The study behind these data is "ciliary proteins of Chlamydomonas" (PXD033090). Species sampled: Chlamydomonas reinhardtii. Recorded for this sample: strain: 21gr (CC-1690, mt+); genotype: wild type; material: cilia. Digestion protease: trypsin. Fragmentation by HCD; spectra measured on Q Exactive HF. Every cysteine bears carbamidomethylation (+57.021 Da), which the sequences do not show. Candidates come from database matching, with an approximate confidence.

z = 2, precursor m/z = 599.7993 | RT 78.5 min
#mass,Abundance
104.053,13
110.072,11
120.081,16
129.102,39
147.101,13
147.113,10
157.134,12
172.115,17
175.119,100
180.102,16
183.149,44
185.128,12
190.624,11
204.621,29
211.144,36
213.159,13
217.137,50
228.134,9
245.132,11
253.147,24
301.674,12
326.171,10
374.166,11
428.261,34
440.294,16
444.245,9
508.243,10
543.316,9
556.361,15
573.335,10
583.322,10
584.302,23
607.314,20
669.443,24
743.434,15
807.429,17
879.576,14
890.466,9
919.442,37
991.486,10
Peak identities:
mz,ion
147.113,y1
508.243,y4
607.314,y5
807.429,y7
245.132,b2
129.102,y1-H2O
444.245,y4-CH4SO
543.316,y5-CH4SO
743.434,y7-CH4SO
890.466,y8-CH4SO
217.137,a2
104.053,imm. M
Interpretation: MLM[Oxidation]SIVDM[Oxidation]VK
ID confidence: firm, 98%
Precursor error: +2.8 ppm | Backbone bonds with an ion: 5 of 9 | Order not shown by the fragments: M1-L2, S4-I5, D7-V9